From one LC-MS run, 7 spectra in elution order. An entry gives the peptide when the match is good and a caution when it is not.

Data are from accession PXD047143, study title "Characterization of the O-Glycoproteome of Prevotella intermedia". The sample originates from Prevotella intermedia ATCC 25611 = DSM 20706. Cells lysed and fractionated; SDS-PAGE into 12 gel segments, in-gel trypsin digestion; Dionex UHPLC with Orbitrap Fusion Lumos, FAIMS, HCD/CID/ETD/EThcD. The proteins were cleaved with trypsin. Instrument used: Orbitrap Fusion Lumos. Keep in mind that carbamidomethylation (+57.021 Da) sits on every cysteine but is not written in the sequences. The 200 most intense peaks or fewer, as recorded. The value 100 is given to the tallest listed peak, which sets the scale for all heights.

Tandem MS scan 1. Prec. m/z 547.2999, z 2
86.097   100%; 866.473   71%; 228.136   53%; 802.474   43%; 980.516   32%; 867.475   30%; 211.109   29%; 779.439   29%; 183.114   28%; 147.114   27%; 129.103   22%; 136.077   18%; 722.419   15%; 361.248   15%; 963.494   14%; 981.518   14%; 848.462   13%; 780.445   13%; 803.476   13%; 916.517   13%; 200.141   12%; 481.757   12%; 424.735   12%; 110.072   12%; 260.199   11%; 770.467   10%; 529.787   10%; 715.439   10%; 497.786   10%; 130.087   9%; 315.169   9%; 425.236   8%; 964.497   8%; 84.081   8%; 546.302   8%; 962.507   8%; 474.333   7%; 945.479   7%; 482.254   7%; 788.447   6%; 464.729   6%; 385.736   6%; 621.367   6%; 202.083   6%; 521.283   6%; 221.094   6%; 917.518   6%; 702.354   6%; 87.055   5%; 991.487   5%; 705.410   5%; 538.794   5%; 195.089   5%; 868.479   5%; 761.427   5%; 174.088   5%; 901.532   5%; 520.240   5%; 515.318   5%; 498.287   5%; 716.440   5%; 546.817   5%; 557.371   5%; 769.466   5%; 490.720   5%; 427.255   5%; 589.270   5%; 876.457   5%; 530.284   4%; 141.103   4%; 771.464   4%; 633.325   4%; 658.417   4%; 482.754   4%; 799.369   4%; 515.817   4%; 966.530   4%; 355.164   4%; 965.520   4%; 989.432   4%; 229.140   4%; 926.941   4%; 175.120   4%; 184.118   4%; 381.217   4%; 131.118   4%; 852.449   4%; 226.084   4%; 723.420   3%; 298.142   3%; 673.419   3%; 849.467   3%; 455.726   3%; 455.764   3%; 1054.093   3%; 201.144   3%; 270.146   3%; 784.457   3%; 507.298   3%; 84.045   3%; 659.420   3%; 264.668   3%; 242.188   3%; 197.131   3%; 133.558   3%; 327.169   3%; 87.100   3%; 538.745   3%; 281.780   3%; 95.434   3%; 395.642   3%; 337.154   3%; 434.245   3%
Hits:
1) LNSGTM[Oxidation]LTIK (very high, 99%)
Calculated mass: 1092.5849 Da | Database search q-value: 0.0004 | Residues the ladder does not order: none
Fragment ions: y1 147.114, y2 260.199, y3 361.248, y4 474.333, y5 621.367, y6 722.419, y7 779.439, y8 866.473, y9 980.516, b2 228.136, b3 315.169, y1-H2O 129.103, y1-NH3 130.087, y2-H2O 242.188, y5-CH4SO 557.371, y6-CH4SO 658.417, y7-CH4SO 715.439, y7-H2O 761.427, y7-H2O++ 381.217, y8-CH4SO 802.474, y8-H2O 848.462, y8-H2O++ 424.735, y9-CH4SO 916.517, y9-H2O 962.507, y9-NH3 963.494, y9-H2O++ 481.757, b2-NH3 211.109, b3-NH3 298.142, b4-NH3 355.164, a2 200.141, parent-NH3++ 538.794, int(NS-CO) 174.088, int(NS) 202.083, K-NH3 immonium 84.081, L/I immonium 86.097, N immonium 87.055, L/I immonium iso1 87.100, a2 iso1 201.144, b2 iso1 229.140, y8-H2O++ iso1 425.236, y6-CH4SO iso1 659.420, y7-CH4SO iso1 716.440, y6 iso1 723.420, y7 iso1 780.445, y8-CH4SO iso1 803.476, y8-H2O iso1 849.467, y8 iso1 867.475, y8 iso2 868.479, y9-CH4SO iso1 917.518, y9-NH3 iso1 964.497, y9 iso1 981.518

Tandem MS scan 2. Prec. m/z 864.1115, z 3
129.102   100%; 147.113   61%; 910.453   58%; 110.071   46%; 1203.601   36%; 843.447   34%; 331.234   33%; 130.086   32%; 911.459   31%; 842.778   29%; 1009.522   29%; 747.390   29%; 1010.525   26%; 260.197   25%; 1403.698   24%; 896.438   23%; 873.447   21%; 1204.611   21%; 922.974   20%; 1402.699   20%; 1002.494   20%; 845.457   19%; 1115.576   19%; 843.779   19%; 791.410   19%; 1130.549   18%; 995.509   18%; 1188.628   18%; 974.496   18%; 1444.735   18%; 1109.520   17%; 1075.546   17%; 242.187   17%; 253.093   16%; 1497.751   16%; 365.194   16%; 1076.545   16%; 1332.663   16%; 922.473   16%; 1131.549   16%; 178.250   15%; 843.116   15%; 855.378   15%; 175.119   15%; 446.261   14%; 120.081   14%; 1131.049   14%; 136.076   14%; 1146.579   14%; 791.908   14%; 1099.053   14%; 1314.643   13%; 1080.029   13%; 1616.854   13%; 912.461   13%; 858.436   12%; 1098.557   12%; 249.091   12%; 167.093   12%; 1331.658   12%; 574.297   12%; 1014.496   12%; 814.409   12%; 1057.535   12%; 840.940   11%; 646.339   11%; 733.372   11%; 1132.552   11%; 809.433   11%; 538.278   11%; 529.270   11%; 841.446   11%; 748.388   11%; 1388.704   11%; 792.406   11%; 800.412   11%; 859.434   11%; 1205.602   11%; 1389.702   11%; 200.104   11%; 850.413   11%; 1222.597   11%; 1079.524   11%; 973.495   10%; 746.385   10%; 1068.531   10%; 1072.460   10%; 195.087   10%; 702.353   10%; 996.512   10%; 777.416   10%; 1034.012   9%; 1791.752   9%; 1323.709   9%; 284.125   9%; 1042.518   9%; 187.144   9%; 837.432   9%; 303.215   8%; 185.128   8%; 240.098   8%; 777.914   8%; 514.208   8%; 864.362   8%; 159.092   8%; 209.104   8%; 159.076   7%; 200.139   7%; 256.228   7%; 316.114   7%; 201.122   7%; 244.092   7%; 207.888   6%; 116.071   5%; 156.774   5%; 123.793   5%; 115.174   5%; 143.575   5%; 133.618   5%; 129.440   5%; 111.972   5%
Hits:
1) KLTM[Oxidation]QQVETIAQGHVYTGE[Methyl]DALK (high, 85%)
Calculated mass: 2589.3109 Da | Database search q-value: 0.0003 | Residues the ladder does not order: K1-L2, T3-Q6, G18-E19
Fragment ions: y1 147.113, y2 260.197, y3 331.234, y4 446.261, y6 646.339, y7 747.390, y8 910.453, y9 1009.522, y10 1146.579, y11 1203.601, y12 1331.658, y13 1402.699, y16++ 873.447, y17++ 922.974, b2 242.187, b6 746.385, b7 845.457, b8 974.496, b9 1075.546, b9++ 538.278, b10 1188.628, b13 1444.735, b14++ 791.410, b15++ 840.940, b16++ 922.473, b20++ 1130.549, y1-H2O 129.102, y1-NH3 130.086, y7-H2O++ 365.194, y12-NH3 1314.643, y15-NH3++ 800.412, y19-NH3++ 1042.518, b9-H2O 1057.535, b9-H2O++ 529.270, parent-CH4SO+++ 842.778, parent-NH3+++ 858.436, int(TG) 159.076, int(GH-CO) 167.093, int(IA) 185.128, int(GH) 195.087, int(AQ) 200.104, int(TM[Oxidation]) 249.091, int(GE[Methyl]D) 316.114, H immonium 110.071, Y immonium 136.076, y7 iso1 748.388, b14++ iso1 791.908, b14++ iso2 792.406, b15++ iso1 841.446, parent-CH4SO+++ iso1 843.116, parent-CH4SO+++ iso2 843.447, parent-CH4SO+++ iso3 843.779, y8 iso1 911.459, y8 iso2 912.461, y9 iso1 1010.525, b9 iso1 1076.545, b20++ iso1 1131.049, b20++ iso2 1131.549, y11 iso1 1204.611, y12 iso1 1332.663, y13 iso1 1403.698

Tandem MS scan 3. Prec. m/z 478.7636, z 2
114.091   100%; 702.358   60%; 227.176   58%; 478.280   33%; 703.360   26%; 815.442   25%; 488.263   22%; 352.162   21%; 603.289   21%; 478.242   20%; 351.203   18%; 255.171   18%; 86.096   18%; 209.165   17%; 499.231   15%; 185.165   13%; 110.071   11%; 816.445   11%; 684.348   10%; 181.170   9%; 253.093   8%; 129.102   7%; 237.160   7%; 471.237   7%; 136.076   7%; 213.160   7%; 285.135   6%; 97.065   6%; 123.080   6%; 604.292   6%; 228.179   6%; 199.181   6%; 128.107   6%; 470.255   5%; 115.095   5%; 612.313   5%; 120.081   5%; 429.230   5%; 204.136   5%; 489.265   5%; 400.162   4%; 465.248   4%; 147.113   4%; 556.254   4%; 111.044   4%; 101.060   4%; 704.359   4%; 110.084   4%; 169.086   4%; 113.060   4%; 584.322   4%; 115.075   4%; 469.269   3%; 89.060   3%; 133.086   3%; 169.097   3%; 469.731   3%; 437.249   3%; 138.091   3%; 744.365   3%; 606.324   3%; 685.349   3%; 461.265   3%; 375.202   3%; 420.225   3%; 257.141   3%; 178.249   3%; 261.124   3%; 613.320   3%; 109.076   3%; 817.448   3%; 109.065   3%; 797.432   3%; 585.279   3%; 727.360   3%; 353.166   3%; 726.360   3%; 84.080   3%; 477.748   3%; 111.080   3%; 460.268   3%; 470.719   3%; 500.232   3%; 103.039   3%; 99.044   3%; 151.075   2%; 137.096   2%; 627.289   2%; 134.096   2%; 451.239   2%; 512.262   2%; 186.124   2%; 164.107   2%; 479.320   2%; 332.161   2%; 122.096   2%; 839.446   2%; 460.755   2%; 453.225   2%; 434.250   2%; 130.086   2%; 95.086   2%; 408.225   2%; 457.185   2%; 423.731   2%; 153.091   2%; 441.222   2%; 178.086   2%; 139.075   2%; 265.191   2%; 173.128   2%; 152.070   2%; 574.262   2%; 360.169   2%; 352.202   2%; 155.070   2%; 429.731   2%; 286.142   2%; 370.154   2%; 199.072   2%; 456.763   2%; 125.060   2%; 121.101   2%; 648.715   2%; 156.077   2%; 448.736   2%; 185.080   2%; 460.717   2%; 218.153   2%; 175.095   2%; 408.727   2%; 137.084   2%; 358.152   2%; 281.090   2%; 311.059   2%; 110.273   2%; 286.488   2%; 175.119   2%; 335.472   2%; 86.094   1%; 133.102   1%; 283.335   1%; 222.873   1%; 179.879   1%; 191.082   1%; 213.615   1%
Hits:
1) [Acetyl]-VLVDHFGK (high, 85%)
Calculated mass: 955.5127 Da | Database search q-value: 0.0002 | Residues the ladder does not order: none
Fragment ions: y1 147.113, y2 204.136, y3 351.203, y4 488.263, y5 603.289, y6 702.358, y7 815.442, y7++ 408.225, b2 255.171, b4 469.269, b5 606.324, y1-H2O 129.102, y1-NH3 130.086, y2-H2O 186.124, y4-NH3 471.237, y5-H2O 585.279, y6-H2O 684.348, y7-H2O 797.432, b2-H2O 237.160, a1 114.091, a2 227.176, parent-NH3++ 470.255, int(LV-CO) 185.165, int(LV) 213.160, int(DH) 253.093, int(HF-CO) 257.141, int(HF) 285.135, int(VDH) 352.162, int(DHF) 400.162, int(DHFG) 457.185, int(LVDH) 465.248, int(VDHF) 499.231, K-NH3 immonium 84.080, L/I immonium 86.096, H immonium 110.071, F immonium 120.081, a1 iso1 115.095, a2 iso1 228.179, int(HF) iso1 286.142, int(VDH) iso1 353.166, y7++ iso1 408.727, y4 iso1 489.265, int(VDHF) iso1 500.232, y5 iso1 604.292, y6-H2O iso1 685.349, y6 iso1 703.360, y6 iso2 704.359, y7 iso1 816.445, y7 iso2 817.448

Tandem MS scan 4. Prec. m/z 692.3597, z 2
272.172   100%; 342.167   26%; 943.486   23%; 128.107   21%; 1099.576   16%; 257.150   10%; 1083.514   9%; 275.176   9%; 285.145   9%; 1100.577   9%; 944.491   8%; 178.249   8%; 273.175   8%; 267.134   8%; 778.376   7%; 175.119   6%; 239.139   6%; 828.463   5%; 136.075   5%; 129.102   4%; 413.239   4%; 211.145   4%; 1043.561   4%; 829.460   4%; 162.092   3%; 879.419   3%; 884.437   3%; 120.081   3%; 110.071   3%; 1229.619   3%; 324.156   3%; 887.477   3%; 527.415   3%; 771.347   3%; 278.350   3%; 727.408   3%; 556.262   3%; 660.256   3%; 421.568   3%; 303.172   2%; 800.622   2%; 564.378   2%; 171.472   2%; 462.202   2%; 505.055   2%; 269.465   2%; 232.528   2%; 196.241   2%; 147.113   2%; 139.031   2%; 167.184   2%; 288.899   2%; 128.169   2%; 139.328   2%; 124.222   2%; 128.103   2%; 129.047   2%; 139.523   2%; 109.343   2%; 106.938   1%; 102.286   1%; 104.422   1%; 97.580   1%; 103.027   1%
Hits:
1) [Acetyl]-LEGVDTNILDPR (moderate, 80%)
Fragment ions: y1 175.119, y2 272.172, y6 727.408, y7 828.463, y8 943.486, y10 1099.576, b2 285.145, b3 342.167, b5 556.262, b7 771.347, b8 884.437, b2-H2O 267.134, b3-H2O 324.156, a1 128.107, a2 257.150, y2 iso1 273.175, y7 iso1 829.460, y8 iso1 944.491, y10 iso1 1100.577

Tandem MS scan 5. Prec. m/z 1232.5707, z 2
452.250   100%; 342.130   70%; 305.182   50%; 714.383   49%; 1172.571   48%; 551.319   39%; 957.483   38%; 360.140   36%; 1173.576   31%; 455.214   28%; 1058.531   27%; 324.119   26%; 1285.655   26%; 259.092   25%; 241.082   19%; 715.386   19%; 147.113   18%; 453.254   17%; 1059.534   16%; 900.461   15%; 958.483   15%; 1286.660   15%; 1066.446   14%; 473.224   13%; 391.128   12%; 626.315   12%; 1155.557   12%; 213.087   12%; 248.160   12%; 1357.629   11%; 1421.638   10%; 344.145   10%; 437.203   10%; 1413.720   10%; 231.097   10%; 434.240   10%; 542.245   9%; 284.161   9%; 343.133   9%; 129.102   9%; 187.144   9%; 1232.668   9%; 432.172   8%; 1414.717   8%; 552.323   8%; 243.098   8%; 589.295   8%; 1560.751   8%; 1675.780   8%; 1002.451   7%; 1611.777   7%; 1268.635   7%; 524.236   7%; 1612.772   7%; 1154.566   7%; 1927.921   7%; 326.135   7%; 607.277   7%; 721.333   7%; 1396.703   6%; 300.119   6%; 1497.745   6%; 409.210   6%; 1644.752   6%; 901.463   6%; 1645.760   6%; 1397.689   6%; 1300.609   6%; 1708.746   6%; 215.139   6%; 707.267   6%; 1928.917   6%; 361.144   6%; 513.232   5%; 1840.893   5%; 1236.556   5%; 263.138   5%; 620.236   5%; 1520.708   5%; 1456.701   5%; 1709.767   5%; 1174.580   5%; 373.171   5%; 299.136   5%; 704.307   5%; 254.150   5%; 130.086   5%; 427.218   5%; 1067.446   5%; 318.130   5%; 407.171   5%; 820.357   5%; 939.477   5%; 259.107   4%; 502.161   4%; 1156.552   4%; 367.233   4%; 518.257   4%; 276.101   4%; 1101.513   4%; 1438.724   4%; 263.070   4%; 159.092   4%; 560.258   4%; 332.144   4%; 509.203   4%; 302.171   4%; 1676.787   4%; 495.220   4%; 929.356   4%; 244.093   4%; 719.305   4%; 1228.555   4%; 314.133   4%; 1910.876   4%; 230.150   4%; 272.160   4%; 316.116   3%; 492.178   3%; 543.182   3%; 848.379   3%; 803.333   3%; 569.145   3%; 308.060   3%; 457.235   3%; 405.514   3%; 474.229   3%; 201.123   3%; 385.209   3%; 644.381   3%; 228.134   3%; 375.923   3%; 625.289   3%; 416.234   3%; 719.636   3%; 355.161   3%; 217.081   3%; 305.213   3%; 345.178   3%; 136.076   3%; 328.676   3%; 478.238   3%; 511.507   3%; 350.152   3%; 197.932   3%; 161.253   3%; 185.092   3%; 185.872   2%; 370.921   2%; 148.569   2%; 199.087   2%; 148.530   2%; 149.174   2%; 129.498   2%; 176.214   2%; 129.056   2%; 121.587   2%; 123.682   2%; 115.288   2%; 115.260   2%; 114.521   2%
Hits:
1) [Acetyl]-SETISTQDM[Oxidation]QLNTGWYVFGTK (high, 90%)
Calculated mass: 2463.1264 Da | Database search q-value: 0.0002 | Residues the ladder does not order: S1-E2, T6-Q7
Fragment ions: y1 147.113, y2 248.160, y3 305.182, y4 452.250, y5 551.319, y6 714.383, y7 900.461, y8 957.483, y9 1058.531, y10 1172.571, y11 1285.655, y12 1413.720, y13 1560.751, y14 1675.780, b2 259.092, b3 360.140, b4 473.224, b5 560.258, y1-H2O 129.102, y1-NH3 130.086, y2-H2O 230.150, y4-H2O 434.240, y8-H2O 939.477, y10-H2O 1154.566, y10-NH3 1155.557, y11-NH3 1268.635, y14-CH4SO 1611.777, y16-CH4SO 1840.893, y17-CH4SO 1927.921, b2-H2O 241.082, b3-H2O 342.130, b4-H2O 455.214, b5-H2O 542.245, a2 231.097, a3 332.144, int(TI-CO) 187.144, int(IS) 201.123, int(TI) 215.139, int(LN) 228.134, int(QD) 244.093, int(DM[Oxidation]) 263.070, int(YV) 263.138, int(M[Oxidation]Q) 276.101, int(TIS-H2O) 284.161, int(TIS) 302.171, int(WY) 350.152, int(QDM[Oxidation]) 391.128, int(GWY) 407.171, int(STQD) 432.172, int(TQDM[Oxidation]) 492.178, Y immonium 136.076, W immonium 159.092, b3-H2O iso1 343.133, b3 iso1 361.144, y4 iso1 453.254, b4 iso1 474.229, y5 iso1 552.323, y6 iso1 715.386, y7 iso1 901.463, y8 iso1 958.483, y9 iso1 1059.534, y10-NH3 iso1 1156.552, y10 iso1 1173.576, y10 iso2 1174.580, y11 iso1 1286.660, y12 iso1 1414.717, y14-CH4SO iso1 1612.772, y14 iso1 1676.787, y17-CH4SO iso1 1928.917

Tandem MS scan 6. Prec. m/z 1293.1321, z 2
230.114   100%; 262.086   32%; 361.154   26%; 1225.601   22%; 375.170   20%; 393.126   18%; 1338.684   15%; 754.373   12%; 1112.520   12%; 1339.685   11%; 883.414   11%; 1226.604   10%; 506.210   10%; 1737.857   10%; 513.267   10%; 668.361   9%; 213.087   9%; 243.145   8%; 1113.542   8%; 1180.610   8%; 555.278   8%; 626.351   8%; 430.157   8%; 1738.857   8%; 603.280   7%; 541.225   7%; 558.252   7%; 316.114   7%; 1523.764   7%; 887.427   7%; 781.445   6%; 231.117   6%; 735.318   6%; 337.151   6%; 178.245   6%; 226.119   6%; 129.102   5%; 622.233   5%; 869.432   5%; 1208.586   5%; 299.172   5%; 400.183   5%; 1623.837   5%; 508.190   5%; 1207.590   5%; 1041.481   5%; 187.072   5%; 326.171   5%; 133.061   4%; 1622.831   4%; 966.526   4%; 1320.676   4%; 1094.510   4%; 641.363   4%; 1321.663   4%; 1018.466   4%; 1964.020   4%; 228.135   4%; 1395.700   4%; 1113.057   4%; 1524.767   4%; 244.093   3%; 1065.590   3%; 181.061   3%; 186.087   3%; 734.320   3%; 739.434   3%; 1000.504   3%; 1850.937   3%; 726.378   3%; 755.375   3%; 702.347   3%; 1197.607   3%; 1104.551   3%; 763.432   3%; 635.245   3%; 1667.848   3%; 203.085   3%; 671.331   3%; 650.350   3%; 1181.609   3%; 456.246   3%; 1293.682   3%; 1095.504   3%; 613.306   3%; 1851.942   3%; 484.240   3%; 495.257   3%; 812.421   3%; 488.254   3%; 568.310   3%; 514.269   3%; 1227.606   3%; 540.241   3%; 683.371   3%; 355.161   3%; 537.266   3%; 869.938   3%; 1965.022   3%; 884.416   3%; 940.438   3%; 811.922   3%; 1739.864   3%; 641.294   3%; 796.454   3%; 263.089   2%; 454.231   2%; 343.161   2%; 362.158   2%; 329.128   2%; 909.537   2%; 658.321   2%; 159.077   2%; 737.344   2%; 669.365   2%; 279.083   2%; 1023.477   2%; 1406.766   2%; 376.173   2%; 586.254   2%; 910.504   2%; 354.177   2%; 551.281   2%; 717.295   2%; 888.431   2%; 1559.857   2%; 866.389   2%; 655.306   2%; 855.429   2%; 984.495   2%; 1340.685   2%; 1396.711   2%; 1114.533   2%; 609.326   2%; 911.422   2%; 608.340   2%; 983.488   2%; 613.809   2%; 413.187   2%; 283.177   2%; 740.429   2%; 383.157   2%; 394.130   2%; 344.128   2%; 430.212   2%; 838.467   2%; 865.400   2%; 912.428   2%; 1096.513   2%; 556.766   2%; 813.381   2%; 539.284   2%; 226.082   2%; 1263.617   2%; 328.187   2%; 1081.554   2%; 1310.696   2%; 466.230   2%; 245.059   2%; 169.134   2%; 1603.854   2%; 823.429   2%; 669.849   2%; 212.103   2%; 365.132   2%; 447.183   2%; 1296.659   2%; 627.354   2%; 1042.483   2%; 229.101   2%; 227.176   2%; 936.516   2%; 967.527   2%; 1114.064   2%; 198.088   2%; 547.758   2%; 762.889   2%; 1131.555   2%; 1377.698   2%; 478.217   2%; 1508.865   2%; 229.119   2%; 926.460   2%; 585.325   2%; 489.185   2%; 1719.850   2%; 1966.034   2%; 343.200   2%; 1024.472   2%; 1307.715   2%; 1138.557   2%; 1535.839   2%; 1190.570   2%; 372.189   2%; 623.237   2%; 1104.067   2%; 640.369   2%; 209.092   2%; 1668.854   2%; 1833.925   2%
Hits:
1) DAENKPVEGTAILGQVDILNM[Oxidation]MPN (very high, 99%)
Calculated mass: 2584.2513 Da | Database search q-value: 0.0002 | Residues the ladder does not order: D1-A2
Fragment ions: y1 133.061, y2 230.114, y3 361.154, y4 508.190, y5 622.233, y6 735.318, b2 187.072, b3 316.114, b4 430.157, b5 558.252, b6 655.306, b7 754.373, b8 883.414, b9 940.438, b10 1041.481, b11 1112.520, b12 1225.601, b12++ 613.306, b13 1338.684, b13++ 669.849, b14 1395.700, b15 1523.764, b16 1622.831, b16++ 811.922, b17 1737.857, b17++ 869.432, b18 1850.937, b19 1964.020, b21++ 1113.057, y2-H2O 212.103, y2-NH3 213.087, y3-NH3 344.128, y12-CH4SO 1296.659, b5-H2O 540.241, b5-NH3 541.225, b7-NH3 737.344, b8-H2O 865.400, b8-NH3 866.389, b10-H2O 1023.477, b11-H2O 1094.510, b12-H2O 1207.590, b12-NH3 1208.586, b13-H2O 1320.676, b14-H2O 1377.698, b17-H2O 1719.850, b18-NH3 1833.925, b21-H2O++ 1104.067, b21-NH3++ 1104.551, a2 159.077, a7 726.378, a12 1197.607, a13 1310.696, int(GQ) 186.087, int(EN-H2O) 226.082, int(IL) 227.176, int(QV) 228.135, int(MP) 229.101, int(VE) 229.119, int(NK) 243.145, int(EN) 244.093, int(NM[Oxidation]) 262.086, int(M[Oxidation]M) 279.083, int(LGQ) 299.172, int(PVE) 326.171, int(VDI) 328.187, int(QVD) 343.161, int(GTAI) 343.200, int(ENK-H2O) 354.177, int(ENK) 372.189, int(LNM[Oxidation]) 375.170, int(NM[Oxidation]M) 393.126, int(GQVD) 400.183, int(QVDI) 456.246, int(PVEGT) 484.240, int(ILNM[Oxidation]) 488.254, int(LNM[Oxidation]M) 506.210, int(PVEGTA) 555.278, y2 iso1 231.117, int(NM[Oxidation]) iso1 263.089, y3 iso1 362.158, int(LNM[Oxidation]) iso1 376.173, int(NM[Oxidation]M) iso1 394.130, b12++ iso1 613.809, y5 iso1 623.237, b7 iso1 755.375, b16++ iso1 812.421, b17++ iso1 869.938, b8 iso1 884.416, b10-H2O iso1 1024.472, b10 iso1 1042.483, b12 iso1 1226.604, b12 iso2 1227.606, b13 iso1 1339.685, b13 iso2 1340.685, b14 iso1 1396.711, b15 iso1 1524.767, b16 iso1 1623.837, b17 iso1 1738.857, b17 iso2 1739.864, b18 iso1 1851.942, b19 iso1 1965.022, b19 iso2 1966.034

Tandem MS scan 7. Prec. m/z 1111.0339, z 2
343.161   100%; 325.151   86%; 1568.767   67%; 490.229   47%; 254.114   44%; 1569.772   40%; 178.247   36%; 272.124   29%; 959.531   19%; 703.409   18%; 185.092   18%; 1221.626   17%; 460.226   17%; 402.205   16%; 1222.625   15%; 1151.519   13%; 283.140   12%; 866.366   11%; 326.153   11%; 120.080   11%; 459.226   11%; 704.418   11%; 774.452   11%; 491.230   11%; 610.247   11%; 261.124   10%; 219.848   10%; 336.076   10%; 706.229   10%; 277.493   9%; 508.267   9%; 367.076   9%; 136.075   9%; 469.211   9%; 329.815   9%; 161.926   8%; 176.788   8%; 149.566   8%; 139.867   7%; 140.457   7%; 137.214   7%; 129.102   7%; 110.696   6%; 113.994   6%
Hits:
1) [Acetyl]-AASAFYPSYFDANAWVSAIK (low, 40%)
Fragment ions: y6 703.409, y7 774.452, y9 959.531, y11 1221.626, y14 1568.767, b2 185.092, b3 272.124, b4 343.161, b5 490.229, y1-H2O 129.102, b3-H2O 254.114, b4-H2O 325.151, int(YP) 261.124, int(SAFY) 469.211, int(PSYFD) 610.247, F immonium 120.080, Y immonium 136.075, b4-H2O iso1 326.153, b5 iso1 491.230, y6 iso1 704.418, y11 iso1 1222.625, y14 iso1 1569.772